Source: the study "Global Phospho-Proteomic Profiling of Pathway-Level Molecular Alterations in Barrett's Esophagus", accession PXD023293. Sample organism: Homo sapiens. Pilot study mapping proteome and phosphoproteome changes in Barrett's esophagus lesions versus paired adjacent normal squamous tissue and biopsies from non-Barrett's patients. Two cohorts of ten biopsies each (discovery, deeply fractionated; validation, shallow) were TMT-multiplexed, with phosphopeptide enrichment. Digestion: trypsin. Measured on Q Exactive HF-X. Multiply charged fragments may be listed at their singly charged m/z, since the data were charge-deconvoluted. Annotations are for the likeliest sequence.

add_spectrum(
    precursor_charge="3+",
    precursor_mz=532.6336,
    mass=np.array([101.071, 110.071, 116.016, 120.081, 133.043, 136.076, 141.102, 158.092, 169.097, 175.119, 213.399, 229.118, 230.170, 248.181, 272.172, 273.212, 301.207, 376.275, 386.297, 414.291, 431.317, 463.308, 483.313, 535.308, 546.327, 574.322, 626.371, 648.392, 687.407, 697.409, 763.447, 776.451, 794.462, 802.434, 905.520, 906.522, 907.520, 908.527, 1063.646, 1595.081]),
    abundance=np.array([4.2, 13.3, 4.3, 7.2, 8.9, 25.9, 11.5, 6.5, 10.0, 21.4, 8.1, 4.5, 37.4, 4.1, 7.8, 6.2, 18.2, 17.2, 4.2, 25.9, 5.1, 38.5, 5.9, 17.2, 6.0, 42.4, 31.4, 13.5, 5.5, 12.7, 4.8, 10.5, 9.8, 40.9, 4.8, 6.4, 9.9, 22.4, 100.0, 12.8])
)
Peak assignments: y(1) +K[+229.1629] = 376.275, y(2) +S = 463.308, y(3) +Y = 626.371, y(4) +A = 697.409, y(5) +P = 794.462, b(1) +[+229.1629]-A = 301.207, b(2) +I = 414.291, b(3) +C[+57.0215] = 574.322, b(4) +I = 687.407, b(5) +D = 802.434, y(5)-H2O = 776.451, a(1) = 273.212, a(2) = 386.297, a(3) = 546.327, PA-CO internal = 141.102, PA internal = 169.097, ID internal = 229.118, Imm-C(cam) = 133.043, Imm-Y = 136.076, intact tag = 230.170
Assignment: [+229.1629]-AIC[+57.0215]IDPAYSK[+229.1629]
Estimated probability: 99%
Lower-ranked matches: none in contention
Molecular formula: C66[13C]8H120N14[15N]2O20S
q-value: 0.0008
Protein match: Small glutamine-rich tetratricopeptide repeat-containing protein alpha (SGTA, O43765)
Protein positions: 151-160
Taxon: Homo sapiens
Observed mass: 1594.879 Da
Order taken from the database: none